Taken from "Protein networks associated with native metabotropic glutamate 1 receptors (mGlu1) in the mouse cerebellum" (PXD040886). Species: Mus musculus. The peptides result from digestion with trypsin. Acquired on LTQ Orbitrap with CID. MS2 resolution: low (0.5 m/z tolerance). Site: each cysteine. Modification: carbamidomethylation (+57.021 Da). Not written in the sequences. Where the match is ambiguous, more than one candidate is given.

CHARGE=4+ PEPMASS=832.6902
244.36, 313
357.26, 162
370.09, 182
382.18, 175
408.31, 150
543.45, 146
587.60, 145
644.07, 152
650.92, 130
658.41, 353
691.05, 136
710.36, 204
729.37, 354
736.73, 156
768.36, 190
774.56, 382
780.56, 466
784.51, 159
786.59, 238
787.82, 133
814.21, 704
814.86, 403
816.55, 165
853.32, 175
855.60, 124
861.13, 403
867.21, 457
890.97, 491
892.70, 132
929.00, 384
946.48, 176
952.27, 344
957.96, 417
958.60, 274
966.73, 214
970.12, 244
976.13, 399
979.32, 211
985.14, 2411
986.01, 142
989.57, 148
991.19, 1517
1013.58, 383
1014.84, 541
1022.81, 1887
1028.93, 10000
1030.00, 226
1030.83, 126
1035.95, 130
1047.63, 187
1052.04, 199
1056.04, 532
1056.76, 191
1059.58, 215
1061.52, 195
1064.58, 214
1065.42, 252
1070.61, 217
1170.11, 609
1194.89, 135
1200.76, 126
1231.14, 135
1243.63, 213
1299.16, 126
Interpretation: RGPPVATTPPLPPHLS(+79.97)AEETPLFLADSVIPK (50%); alternatively RGPPVATTPPLPPHLSAEET(+79.97)PLFLADSVIPK (40%)
The peaks do not settle the modification site.
Protein match: Metabotropic glutamate receptor 1 (Grm1, P97772); Position in protein: 981-1011; Measured neutral mass: 3326.732 Da
Annotation under the best match:
244.36 y2
658.41 y6
729.37 y7
780.56 b8
1065.42 b20^2
1170.11 b22^2
1243.63 b23^2
991.19 b28^3
1070.61 b11-17
1064.58 b21-98^2
985.14 b28-18^3
1028.93 b29^3 or b30-98^3